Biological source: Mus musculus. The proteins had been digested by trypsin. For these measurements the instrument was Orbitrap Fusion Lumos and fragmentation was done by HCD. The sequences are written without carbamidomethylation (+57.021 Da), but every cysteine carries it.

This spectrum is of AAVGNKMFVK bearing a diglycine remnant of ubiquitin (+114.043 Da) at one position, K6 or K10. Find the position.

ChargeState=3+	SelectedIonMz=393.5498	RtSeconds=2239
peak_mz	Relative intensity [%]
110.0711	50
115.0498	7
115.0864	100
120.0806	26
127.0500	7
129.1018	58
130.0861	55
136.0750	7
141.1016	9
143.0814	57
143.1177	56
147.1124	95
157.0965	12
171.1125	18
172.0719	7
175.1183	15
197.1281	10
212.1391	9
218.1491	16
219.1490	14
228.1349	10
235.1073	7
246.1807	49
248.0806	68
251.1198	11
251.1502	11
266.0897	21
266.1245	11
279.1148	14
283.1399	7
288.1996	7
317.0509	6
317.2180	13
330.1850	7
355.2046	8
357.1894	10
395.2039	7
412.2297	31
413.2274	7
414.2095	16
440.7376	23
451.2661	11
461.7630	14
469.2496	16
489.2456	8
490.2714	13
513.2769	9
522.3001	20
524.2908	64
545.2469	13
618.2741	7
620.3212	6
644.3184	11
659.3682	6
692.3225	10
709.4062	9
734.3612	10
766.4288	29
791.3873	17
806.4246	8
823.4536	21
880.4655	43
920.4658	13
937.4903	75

Judged by y1 at 147.1124, y3^2 at 197.1281 and y2 at 246.1807, the fit is to K6 and not to K10. Result: site K6, AAVGNK(gg)MFVK.

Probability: 0.99
Fragment annotation: {"a2": 115.0864, "F immonium": 120.0806, "y1-18": 129.1018, "y1-17": 130.0861, "b2": 143.0814, "int(AV-28)": 143.1177, "y1": 147.1124, "int(VG)": 157.0965, "int(AV)": 171.1125, "int(GN)": 172.0719, "y3^2": 197.1281, "int(AVG)": 228.1349, "y2": 246.1807, "int(MF-28)": 251.1198, "int(MF)": 279.1148, "int(NK(gg))": 357.1894, "b5-18": 395.2039, "int(GNK(gg))": 414.2095, "y6^2": 440.7376, "y7^2": 469.2496, "int(VGNK(gg))": 513.2769, "y4": 524.2908, "int(GNK(gg)M)": 545.2469, "int(K(gg)MFV)": 620.3212, "y5": 766.4288, "y6": 880.4655, "y7-17": 920.4658, "y7": 937.4903}